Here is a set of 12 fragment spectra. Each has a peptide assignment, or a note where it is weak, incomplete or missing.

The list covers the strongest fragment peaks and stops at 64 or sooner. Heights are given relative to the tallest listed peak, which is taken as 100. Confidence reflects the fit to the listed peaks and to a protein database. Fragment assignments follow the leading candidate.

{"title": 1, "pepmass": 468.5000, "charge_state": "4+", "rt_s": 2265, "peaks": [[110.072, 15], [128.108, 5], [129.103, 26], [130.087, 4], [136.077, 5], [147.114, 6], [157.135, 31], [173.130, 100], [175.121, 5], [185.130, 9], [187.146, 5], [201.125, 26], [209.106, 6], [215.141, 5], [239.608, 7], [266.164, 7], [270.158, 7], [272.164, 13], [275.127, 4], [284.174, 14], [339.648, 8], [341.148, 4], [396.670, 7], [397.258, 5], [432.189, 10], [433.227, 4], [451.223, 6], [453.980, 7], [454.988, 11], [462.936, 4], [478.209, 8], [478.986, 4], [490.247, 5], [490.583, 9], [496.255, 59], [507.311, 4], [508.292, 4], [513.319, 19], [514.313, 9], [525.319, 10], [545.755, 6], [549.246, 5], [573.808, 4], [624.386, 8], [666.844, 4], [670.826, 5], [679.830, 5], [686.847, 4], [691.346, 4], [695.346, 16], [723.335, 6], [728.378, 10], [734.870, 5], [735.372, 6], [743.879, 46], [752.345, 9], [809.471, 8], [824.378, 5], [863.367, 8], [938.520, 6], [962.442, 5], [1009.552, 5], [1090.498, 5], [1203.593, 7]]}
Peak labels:
- y1 +K, 147.114
- y2 +H, 284.174
- y3 +I, 397.258
- y4 +Q, 525.319
- y5 +V, 624.386
- y7 +NA, 809.471
- y8 +E, 938.520
- y9 +A, 1009.552
- y10(2+) +H, 573.808
- y12(2+) +GE, 666.844
- y13(2+) +G, 695.346
- y14(2+) +P, 743.879
- y14(3+), 496.255
- b2 +TV, 201.125
- b3 +A, 272.164
- y1-18, 129.103
- y1-17, 130.087
- y2-18, 266.164
- y4-18, 507.311
- y4-17, 508.292
- y13-17(2+), 686.847
- y14-18(2+), 734.870
- y14-17(2+), 735.372
- a2, 173.130
- int AL-28, 157.135
- int AL, 185.130
- int HA, 209.106
- int PGGE, 341.148
- int PGGEH, 478.209
- int PGGEHA, 549.246
- immonium H, 110.072
Putative peptide: TVALPGGEHAENAVQIHK
Certainty: 90%
Lower-ranked matches: none close
Chemical formula: C81H131N25O26
Intensity explained: 68%
Taxon: Homo sapiens

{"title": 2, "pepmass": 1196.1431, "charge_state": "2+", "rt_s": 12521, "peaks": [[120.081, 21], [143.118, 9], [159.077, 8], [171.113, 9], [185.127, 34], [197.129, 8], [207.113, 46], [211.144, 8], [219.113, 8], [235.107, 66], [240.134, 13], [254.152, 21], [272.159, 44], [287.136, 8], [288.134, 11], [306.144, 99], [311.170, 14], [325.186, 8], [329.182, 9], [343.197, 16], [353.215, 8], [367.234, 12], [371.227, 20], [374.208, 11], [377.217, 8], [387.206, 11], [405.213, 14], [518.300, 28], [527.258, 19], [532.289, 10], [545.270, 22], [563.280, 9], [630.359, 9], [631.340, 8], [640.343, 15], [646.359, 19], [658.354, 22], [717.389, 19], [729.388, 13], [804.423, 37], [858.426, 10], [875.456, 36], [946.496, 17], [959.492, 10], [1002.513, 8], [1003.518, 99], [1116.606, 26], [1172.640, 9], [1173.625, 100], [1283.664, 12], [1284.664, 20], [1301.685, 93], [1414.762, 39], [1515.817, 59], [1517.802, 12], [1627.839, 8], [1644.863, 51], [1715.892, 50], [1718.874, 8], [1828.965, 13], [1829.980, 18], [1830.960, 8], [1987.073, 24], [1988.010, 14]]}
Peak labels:
- y8, 946.496
- y9 +G, 1003.518
- y10 +L, 1116.606
- y11 +G, 1173.625
- b2 +FA, 219.113
- b8-18, 858.426
- immonium F, 120.081
Putative peptide: FAAIC(cam)IAQ(deam)ITKGLGMDDALLLR
Certainty: 50%
Lower-ranked matches: FAAIC(cam)IAQITKGLGMDDALLLR as its M+1 isotope - 10%
The 1 Da shift has two readings: isotope or deamidation.

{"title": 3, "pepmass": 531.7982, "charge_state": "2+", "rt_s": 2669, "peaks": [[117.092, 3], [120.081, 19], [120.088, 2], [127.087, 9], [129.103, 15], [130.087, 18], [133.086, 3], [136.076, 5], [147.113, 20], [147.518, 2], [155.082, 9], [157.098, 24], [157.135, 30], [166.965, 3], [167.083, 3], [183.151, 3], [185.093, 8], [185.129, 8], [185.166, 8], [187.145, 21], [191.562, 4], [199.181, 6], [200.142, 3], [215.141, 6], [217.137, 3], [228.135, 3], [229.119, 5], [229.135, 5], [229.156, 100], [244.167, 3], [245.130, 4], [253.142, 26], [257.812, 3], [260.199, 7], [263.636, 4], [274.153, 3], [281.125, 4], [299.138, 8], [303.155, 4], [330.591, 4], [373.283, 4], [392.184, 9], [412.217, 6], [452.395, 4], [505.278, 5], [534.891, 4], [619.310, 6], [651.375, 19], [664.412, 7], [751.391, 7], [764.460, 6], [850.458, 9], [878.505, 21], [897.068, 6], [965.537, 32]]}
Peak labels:
- y1 +K, 147.113
- y2 +I, 260.199
- y3 +L, 373.283
- y5 +YD, 651.375
- y6 +I, 764.460
- y7 +N, 878.505
- y8 +S, 965.537
- b2 +PS, 185.093
- b3 +N, 299.138
- b4 +I, 412.217
- y1-18, 129.103
- y1-17, 130.087
- b2-18, 167.083
- b3-18, 281.125
- a2, 157.098
- int IYD, 392.184
- immonium Y, 136.076
Putative peptide: PSNIYDLIK
Certainty: 99%
Lower-ranked matches: none close
Chemical formula: C49H79N11O15
Intensity explained: 37%

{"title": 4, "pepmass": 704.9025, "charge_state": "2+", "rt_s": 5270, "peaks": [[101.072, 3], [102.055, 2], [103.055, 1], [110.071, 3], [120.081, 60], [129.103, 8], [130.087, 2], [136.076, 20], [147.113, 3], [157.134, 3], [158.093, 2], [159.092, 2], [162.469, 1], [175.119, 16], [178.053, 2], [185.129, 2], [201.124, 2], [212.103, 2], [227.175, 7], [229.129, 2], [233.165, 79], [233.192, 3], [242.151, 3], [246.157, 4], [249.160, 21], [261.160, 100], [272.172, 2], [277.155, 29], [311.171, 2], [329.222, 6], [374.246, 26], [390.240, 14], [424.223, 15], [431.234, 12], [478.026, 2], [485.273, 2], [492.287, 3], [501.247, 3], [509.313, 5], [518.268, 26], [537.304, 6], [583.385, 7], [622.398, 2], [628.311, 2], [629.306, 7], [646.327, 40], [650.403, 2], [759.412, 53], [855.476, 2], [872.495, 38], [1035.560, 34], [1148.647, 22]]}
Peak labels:
- y1 +R, 175.119
- y2 +A, 246.157
- y4 +GQ, 431.234
- y5 +S, 518.268
- y6 +Q, 646.327
- y7 +L, 759.412
- y8 +L, 872.495
- y9 +Y, 1035.560
- y10 +L, 1148.647
- b2 +LF, 261.160
- b3 +L, 374.246
- b4 +Y, 537.304
- y1-17, 158.093
- y2-17, 229.129
- y5-17, 501.247
- y6-18, 628.311
- y6-17, 629.306
- y8-17, 855.476
- a2, 233.165
- a4, 509.313
- int LL, 227.175
- int LQ, 242.151
- int LY-28, 249.160
- int LY, 277.155
- int LYL, 390.240
- int FLY, 424.223
- immonium Q, 101.072
- immonium F, 120.081
- immonium Y, 136.076
Putative peptide: LFLYLLQSGQAR
Certainty: 99%
Lower-ranked matches: none close
Chemical formula: C66H105N17O17
Intensity explained: 91%
Taxon: Homo sapiens

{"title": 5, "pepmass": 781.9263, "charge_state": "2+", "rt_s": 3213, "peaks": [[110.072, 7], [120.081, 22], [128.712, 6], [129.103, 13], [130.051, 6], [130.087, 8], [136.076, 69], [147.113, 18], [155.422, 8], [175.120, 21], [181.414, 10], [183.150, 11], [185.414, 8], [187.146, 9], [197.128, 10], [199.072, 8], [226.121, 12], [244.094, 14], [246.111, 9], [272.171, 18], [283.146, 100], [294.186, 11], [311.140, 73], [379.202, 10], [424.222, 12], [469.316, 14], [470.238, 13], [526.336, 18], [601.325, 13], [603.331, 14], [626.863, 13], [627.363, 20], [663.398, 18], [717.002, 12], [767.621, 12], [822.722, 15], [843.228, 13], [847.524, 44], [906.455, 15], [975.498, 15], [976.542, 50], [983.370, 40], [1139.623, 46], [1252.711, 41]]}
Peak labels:
- y1 +K, 147.113
- y4 +PPK, 469.316
- y5 +G, 526.336
- y6 +H, 663.398
- y8 +AL, 847.524
- y9 +E, 976.542
- y10 +Y, 1139.623
- y11 +L, 1252.711
- y11(2+), 626.863
- b2 +YF, 311.140
- b3 +L, 424.222
- y1-18, 129.103
- y1-17, 130.087
- a2, 283.146
- immonium H, 110.072
- immonium F, 120.081
- immonium Y, 136.076
- y11(2+) iso1, 627.363
Putative peptide: YFLYEALHGPPKK
Certainty: 99%
Lower-ranked matches: none close
Chemical formula: C77H111N17O18
Intensity explained: 64%
Taxon: Homo sapiens

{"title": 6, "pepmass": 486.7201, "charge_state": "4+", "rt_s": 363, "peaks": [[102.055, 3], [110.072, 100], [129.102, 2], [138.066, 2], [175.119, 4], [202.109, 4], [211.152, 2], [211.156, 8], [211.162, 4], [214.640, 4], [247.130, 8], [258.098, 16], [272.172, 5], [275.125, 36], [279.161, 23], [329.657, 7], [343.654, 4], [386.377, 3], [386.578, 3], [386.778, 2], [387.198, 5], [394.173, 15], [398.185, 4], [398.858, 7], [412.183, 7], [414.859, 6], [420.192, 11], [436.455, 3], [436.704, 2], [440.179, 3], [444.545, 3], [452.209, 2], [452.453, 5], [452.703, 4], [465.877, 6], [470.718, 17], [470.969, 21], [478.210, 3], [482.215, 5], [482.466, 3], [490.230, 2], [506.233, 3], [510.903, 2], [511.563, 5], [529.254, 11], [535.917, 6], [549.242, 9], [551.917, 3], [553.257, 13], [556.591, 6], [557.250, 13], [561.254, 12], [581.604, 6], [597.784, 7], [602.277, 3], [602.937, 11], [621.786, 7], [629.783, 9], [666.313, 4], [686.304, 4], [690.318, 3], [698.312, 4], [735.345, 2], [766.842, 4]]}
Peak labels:
- y9(2+), 561.254
- y10(2+) +H, 629.783
- y10(3+), 420.192
- y11(2+) +H, 698.312
- y11(3+), 465.877
- y12(2+) +H, 766.842
- y12(3+), 511.563
- y13(3+) +H, 557.250
- y14(3+) +H, 602.937
- y14(4+), 452.453
- b2 +HH, 275.125
- b2(2+), 138.066
- b3 +H, 412.183
- b4 +H, 549.242
- b5 +H, 686.304
- b5(2+), 343.654
- b3-18, 394.173
- a2, 247.130
- p-18(4+), 482.215
- p-17(4+), 482.466
- immonium H, 110.072
- y14(4+) iso1, 452.703
Putative peptide: HHHHHHHHHHRHSSS
Certainty: 90%
Lower-ranked matches: none close
Chemical formula: C81H106N40O19
Intensity explained: 53%
Taxon: Homo sapiens

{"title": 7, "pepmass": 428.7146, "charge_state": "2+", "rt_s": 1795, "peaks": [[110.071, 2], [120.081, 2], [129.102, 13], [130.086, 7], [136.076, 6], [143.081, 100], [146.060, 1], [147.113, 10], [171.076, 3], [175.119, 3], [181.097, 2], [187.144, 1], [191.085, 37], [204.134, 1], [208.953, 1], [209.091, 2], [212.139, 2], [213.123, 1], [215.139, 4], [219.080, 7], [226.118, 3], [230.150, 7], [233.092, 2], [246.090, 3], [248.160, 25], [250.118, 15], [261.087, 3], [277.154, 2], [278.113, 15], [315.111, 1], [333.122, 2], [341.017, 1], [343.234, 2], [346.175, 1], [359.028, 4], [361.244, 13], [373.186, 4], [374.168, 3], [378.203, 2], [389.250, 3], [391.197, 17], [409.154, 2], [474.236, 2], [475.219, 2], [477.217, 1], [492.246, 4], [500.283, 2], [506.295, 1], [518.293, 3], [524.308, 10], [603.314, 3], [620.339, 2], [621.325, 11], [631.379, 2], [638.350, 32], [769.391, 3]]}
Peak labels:
- y1 +K, 147.113
- y2 +T, 248.160
- y3 +L, 361.244
- y4 +Y, 524.308
- y5 +N, 638.350
- y6 +M, 769.391
- b2 +SM, 219.080
- b3 +N, 333.122
- y1-18, 129.102
- y1-17, 130.086
- y2-18, 230.150
- y3-18, 343.234
- y4-18, 506.295
- y5-18, 620.339
- y5-17, 621.325
- b3-18, 315.111
- a2, 191.085
- int LT-28, 187.144
- int LT, 215.139
- int MN, 246.090
- int NY-28, 250.118
- int YL, 277.154
- int NY, 278.113
- int YLT, 378.203
- int NYL, 391.197
- int MNY, 409.154
- int NYLT, 492.246
- immonium Y, 136.076
Putative peptide: SMNYLTK
Certainty: 99%
Lower-ranked matches: none close
Chemical formula: C37H61N9O12S
Intensity explained: 62%
Taxon: Homo sapiens

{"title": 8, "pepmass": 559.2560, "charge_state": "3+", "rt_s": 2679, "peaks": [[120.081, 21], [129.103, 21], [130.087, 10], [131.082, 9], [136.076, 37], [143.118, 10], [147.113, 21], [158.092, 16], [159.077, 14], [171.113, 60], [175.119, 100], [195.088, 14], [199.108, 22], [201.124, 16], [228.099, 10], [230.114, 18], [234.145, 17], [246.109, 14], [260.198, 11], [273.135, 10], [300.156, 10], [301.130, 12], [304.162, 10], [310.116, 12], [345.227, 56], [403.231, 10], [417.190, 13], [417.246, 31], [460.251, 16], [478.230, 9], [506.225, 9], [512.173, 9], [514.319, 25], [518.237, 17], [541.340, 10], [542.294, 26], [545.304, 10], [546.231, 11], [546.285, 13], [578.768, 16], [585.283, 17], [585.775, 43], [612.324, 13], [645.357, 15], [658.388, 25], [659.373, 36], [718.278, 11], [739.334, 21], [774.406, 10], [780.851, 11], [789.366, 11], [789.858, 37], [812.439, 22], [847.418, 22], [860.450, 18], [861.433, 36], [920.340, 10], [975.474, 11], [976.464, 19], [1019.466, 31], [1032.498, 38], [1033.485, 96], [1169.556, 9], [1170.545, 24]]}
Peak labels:
- y1 +R, 175.119
- y2 +E, 304.162
- y3 +L, 417.246
- y4 +Q(deam), 546.285
- y5 +L, 659.373
- y6 +D, 774.406
- y7 +S, 861.433
- y8 +D, 976.464
- y9 +G, 1033.485
- y10 +H, 1170.545
- y10(2+), 585.775
- y13(2+) +GSY, 739.334
- y14(2+) +T, 789.858
- b2 +PT, 199.108
- b5 +GSY, 506.225
- y1-17, 158.092
- y14-18(2+), 780.851
- a2, 171.113
- a5, 478.230
- int TG-28, 131.082
- int TG, 159.077
- int HG, 195.088
- int TGS-18, 228.099
- int TGS, 246.109
- int YH-28, 273.135
- int YH, 301.130
- int HGD, 310.116
- immonium Y, 136.076
Putative peptide: PTGSYHGDSDLQ(deam)LER
Certainty: 99%
Lower-ranked matches: none close
Chemical formula: C70H106N20O28
Intensity explained: 54%

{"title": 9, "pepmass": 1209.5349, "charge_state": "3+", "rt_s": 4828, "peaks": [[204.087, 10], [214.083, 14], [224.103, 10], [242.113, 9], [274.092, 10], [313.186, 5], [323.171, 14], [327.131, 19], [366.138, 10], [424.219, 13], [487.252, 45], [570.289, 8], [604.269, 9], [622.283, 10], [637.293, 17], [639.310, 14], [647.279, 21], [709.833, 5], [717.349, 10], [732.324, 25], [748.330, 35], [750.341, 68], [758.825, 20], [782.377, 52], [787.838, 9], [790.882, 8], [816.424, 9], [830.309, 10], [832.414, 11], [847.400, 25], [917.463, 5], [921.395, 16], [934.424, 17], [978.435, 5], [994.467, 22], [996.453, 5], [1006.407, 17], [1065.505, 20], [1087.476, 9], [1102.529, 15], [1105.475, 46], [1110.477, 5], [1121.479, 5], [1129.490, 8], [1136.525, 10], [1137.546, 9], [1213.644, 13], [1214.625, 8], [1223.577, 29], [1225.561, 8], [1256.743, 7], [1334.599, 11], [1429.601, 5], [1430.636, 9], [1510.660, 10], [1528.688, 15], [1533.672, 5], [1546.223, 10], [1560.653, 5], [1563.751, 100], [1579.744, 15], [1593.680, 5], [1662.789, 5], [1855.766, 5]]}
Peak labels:
- y4, 487.252
- y5 +C(cam), 647.279
- y6 +T, 748.330
- y7 +V, 847.400
- y8 +F, 994.467
- y9 +A, 1065.505
- y11 +SA, 1223.577
- y15, 1563.751
- y15(2+), 782.377
- y27(2+), 1334.599
- y31(2+), 1546.223
- int GSP-18, 224.103
- int GSP, 242.113
- int PPTQ, 424.219
Putative peptide: TMASGSPPTQPSPASDSGSGYVPGSVSAAFVTC(cam)PNEK as its M+1 isotope
Certainty: 80%
Lower-ranked matches: TMASGSPPTQ(deam)PSPASDSGSGYVPGSVSAAFVTC(cam)PNEK - 10%
The 1 Da shift has two readings: isotope or deamidation.
Taxon: Homo sapiens

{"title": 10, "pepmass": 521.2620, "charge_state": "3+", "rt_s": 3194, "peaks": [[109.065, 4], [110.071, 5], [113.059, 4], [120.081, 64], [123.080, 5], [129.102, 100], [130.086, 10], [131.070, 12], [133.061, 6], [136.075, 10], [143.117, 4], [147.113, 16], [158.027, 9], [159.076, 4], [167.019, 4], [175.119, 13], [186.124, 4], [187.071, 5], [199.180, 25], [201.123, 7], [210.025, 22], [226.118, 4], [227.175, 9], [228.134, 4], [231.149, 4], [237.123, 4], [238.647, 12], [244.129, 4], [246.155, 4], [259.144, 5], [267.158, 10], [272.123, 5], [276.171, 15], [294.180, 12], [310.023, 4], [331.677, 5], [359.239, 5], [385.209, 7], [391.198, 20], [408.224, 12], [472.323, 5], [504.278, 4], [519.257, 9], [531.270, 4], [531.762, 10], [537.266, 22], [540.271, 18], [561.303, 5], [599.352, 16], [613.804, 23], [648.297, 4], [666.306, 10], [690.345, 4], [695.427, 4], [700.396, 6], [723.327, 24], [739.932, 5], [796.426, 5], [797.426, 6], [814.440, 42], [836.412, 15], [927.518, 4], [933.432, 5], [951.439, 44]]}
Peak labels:
- y1 +K, 147.113
- y2 +F, 294.180
- y3 +N, 408.224
- y4 +E, 537.266
- y5 +E, 666.306
- y6 +G, 723.327
- y7 +L, 836.412
- y8 +D, 951.439
- y9(2+) +K, 540.271
- y10(2+) +F, 613.804
- y1-18, 129.102
- y1-17, 130.086
- y2-18, 276.171
- y3-17, 391.198
- y4-18, 519.257
- y5-18, 648.297
- y8-18, 933.432
- y9-18(2+), 531.270
- y9-17(2+), 531.762
- int GE-28, 159.076
- int GE, 187.071
- int KD, 244.129
- int FKDL, 504.278
- immonium H, 110.071
- immonium F, 120.081
Putative peptide: (ac)-HRFKDLGEENFK
Certainty: 99%
Lower-ranked matches: none close
Chemical formula: C70H104N20O21
Intensity explained: 59%
Taxon: Homo sapiens

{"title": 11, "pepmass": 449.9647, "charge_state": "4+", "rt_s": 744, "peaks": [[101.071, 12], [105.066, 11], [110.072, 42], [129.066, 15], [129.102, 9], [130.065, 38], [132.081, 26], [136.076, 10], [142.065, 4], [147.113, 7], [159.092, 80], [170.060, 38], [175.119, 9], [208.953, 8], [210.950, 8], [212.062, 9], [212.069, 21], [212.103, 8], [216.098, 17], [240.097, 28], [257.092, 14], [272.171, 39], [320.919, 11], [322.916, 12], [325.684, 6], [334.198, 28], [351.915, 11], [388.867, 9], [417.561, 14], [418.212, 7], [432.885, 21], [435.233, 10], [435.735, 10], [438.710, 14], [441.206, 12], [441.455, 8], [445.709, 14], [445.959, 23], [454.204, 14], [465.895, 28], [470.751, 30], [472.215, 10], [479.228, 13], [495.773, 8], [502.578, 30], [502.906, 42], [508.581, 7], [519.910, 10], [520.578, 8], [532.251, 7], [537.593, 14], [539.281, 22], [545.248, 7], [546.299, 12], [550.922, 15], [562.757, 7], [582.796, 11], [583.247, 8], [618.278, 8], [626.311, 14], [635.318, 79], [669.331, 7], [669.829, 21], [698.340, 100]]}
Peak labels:
- y1 +R, 175.119
- y2 +P, 272.171
- y7(2+), 435.233
- y8(2+) +A, 470.751
- y9(2+) +H, 539.281
- y10(2+) +S, 582.796
- y10(3+), 388.867
- y11(2+) +S, 626.311
- y12(2+) +S, 669.829
- y13(2+) +G, 698.340
- y13(3+), 465.895
- y14(3+) +Q, 508.581
- y15(3+) +S, 537.593
- p-17(4+), 445.709
- immonium Q, 101.071
- immonium H, 110.072
- immonium W, 159.092
- y7(2+) iso1, 435.735
- p-17(4+) iso1, 445.959
Putative peptide: WSQGSSSHASRPQEPR
Certainty: 99%
Lower-ranked matches: none close
Chemical formula: C74H113N27O26
Intensity explained: 41%
Taxon: Homo sapiens

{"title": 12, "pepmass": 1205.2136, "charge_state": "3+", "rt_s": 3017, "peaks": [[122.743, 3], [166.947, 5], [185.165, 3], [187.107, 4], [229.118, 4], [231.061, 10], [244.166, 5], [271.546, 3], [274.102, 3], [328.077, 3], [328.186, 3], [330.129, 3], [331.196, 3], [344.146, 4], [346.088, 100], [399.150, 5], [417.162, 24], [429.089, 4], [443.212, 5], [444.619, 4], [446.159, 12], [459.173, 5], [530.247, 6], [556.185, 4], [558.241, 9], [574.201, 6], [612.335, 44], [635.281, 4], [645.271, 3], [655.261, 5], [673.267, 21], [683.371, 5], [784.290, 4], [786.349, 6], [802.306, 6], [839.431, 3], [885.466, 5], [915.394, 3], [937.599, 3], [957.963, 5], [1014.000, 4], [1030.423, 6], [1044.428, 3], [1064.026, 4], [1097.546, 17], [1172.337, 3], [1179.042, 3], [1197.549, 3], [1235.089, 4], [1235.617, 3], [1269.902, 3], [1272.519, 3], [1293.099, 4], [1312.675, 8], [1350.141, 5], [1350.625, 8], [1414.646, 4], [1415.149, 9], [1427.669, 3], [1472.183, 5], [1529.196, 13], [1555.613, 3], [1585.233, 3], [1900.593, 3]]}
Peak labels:
- y2 +PK, 244.166
- y3 +S, 331.196
- y6 +PPS, 612.335
- y7 +A, 683.371
- y9 +TT, 885.466
- y11 +PD, 1097.546
- y13 +SK, 1312.675
- y19(2+), 1014.000
- y23(2+), 1235.089
- y26(2+) +EDD, 1414.646
- y29(2+) +IDI, 1585.233
- b2 +DD, 231.061
- b3 +D, 346.088
- b5 +VI, 558.241
- b6 +D, 673.267
- b7 +I, 786.349
- b8 +E, 915.394
- b9 +D, 1030.423
- b3-18, 328.077
- b6-18, 655.261
- a5, 530.247
- a6, 645.271
- int ID, 229.118
- int DVI, 328.186
- int DDV, 330.129
- int DDL, 344.146
- int DDVI, 443.212
- int DDLD, 459.173
- y26(2+) iso1, 1415.149
Putative peptide: DDDVIDIEDDLDDVIEEVEDSKPDTTAPPSSPK
Certainty: 99%
Lower-ranked matches: none close
Chemical formula: C151H237N35O67
Intensity explained: 64%
Taxon: Homo sapiens

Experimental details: The sample was prepared from Homo sapiens. The fragmentation method was HCD.